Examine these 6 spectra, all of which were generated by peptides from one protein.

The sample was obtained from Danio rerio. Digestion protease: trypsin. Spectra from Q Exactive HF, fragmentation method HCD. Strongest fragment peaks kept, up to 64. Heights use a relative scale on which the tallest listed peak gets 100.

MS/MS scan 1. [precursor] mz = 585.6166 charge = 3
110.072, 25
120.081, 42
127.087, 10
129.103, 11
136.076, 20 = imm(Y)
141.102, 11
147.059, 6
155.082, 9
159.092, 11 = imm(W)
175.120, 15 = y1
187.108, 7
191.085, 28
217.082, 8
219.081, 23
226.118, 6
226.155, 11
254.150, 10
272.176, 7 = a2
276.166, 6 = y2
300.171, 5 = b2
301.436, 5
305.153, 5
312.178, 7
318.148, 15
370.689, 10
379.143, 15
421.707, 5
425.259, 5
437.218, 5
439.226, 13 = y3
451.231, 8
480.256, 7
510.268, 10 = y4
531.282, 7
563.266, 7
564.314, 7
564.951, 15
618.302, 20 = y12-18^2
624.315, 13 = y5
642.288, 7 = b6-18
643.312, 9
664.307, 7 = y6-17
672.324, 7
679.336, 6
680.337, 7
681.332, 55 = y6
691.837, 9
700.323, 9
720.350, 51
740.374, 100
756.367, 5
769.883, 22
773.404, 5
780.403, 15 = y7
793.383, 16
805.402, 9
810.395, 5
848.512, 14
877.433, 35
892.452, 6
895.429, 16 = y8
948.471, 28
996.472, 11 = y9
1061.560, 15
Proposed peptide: LWSDASVTDVGNAYTR
Reliability: very strong, 99%

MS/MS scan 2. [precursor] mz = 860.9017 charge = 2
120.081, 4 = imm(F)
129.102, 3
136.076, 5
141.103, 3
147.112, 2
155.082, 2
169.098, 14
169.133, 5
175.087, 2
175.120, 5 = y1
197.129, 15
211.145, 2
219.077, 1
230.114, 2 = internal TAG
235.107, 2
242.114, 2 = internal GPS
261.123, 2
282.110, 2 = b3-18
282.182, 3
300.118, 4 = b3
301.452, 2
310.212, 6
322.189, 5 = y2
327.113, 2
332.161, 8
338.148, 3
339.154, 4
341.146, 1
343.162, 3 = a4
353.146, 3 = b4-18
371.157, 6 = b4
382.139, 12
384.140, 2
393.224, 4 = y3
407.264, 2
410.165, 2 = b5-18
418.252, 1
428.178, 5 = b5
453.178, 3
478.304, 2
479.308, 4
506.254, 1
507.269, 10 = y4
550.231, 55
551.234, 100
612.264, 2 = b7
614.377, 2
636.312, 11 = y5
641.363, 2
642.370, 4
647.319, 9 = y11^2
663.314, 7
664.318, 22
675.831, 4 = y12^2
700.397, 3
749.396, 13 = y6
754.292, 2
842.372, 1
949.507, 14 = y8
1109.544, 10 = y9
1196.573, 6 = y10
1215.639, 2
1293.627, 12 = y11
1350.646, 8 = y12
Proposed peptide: [Gln->pyro-Glu]-QSTAGPSC[Carbamidomethyl]SLLENAFR
Reliability: very strong, 99%

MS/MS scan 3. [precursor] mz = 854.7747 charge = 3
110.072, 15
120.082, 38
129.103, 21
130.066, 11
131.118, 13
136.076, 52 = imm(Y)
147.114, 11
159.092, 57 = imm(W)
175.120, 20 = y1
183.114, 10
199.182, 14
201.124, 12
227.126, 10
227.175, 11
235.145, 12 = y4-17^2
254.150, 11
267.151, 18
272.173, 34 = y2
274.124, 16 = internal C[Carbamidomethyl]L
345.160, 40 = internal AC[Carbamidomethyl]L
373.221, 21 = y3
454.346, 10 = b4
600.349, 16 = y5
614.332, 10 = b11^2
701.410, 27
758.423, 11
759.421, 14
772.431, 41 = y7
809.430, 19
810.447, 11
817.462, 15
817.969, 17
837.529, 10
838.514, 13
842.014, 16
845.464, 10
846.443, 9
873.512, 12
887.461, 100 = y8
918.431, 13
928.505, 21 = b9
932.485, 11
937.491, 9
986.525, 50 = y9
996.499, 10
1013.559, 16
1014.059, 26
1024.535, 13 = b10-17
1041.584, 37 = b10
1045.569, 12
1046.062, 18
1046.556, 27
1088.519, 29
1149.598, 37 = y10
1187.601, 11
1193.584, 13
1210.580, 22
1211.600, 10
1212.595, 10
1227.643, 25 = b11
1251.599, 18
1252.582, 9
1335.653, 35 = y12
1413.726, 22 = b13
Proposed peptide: KLVIGGEAC[Carbamidomethyl]LWGEYVDATNLTPR
Reliability: very strong, 99%

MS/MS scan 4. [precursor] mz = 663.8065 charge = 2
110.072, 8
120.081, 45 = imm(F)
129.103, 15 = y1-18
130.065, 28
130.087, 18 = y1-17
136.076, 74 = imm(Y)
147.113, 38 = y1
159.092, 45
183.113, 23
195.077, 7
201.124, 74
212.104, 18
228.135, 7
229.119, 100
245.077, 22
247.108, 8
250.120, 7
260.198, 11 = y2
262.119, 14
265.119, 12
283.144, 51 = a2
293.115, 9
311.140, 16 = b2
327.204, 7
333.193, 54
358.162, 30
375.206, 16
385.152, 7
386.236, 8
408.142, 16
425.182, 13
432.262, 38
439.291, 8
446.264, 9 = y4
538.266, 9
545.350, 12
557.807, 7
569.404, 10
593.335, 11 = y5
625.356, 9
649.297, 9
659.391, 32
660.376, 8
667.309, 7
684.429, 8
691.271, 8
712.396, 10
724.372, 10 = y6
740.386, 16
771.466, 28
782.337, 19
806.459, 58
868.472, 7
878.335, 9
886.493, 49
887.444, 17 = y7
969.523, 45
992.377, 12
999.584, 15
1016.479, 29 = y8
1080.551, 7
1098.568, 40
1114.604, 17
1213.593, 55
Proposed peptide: YFEYMFGELK
Reliability: very strong, 99%
Another precursor seems to contribute: IDEYFNIVWK/2 at m/z 663.84, with b2 229.12, y2 333.19, b3 358.16, y3 432.26, y4 545.35, y5 659.39, b6 782.34, y6 806.46, y7 969.52, y8 1098.57, y9 1213.59

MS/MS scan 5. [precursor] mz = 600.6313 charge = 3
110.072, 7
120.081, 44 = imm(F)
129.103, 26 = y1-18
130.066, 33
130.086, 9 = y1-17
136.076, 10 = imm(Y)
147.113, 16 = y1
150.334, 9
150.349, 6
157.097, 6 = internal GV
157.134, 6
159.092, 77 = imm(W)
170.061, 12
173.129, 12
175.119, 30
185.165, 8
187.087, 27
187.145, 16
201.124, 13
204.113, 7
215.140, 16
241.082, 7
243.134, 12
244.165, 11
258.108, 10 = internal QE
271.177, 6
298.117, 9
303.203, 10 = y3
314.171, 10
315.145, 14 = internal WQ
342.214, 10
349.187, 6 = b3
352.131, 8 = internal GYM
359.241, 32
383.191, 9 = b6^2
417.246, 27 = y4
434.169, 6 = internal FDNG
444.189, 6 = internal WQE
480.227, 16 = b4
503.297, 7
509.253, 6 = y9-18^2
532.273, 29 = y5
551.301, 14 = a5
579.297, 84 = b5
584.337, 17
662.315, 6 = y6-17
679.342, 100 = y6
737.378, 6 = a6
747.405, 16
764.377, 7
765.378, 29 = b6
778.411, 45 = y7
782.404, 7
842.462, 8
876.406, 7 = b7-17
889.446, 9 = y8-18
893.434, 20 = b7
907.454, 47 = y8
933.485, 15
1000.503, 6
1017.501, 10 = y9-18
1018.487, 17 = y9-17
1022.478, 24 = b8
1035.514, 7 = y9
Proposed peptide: KGYMVWQEVFDNGVK
Reliability: very strong, 99%

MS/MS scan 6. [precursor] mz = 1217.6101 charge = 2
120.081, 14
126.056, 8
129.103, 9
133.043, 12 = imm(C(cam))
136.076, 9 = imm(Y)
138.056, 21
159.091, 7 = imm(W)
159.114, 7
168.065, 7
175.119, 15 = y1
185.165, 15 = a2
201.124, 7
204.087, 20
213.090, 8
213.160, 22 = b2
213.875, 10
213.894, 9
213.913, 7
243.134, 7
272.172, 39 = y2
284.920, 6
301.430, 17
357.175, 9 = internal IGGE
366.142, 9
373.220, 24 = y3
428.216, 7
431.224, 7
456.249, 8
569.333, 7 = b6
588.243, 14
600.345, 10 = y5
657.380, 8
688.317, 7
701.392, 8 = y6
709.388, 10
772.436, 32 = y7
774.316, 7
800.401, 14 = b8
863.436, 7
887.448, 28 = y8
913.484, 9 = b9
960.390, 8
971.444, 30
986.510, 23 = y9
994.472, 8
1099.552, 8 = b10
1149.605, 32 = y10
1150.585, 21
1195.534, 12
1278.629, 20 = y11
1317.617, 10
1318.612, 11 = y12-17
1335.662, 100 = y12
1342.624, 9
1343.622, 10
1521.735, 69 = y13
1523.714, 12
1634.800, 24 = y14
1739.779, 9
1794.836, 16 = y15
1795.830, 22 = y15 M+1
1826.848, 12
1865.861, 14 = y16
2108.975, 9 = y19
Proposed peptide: LVIGGEAC[Carbamidomethyl]LWGEYVDATNLTPR
Reliability: very strong, 99%

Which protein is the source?
Beta-hexosaminidase (hexb, A0A8M2BJ34).

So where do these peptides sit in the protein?
QSTAGPSCSLLENAFR (65-80), YFEYMFGELK (82-91), KGYMVWQEVFDNGVK (383-397), KLVIGGEACLWGEYVDATNLTPR (463-485), LVIGGEACLWGEYVDATNLTPR (464-485), LWSDASVTDVGNAYTR (497-512).

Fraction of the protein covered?
Coverage = 80/542 residues = 15%.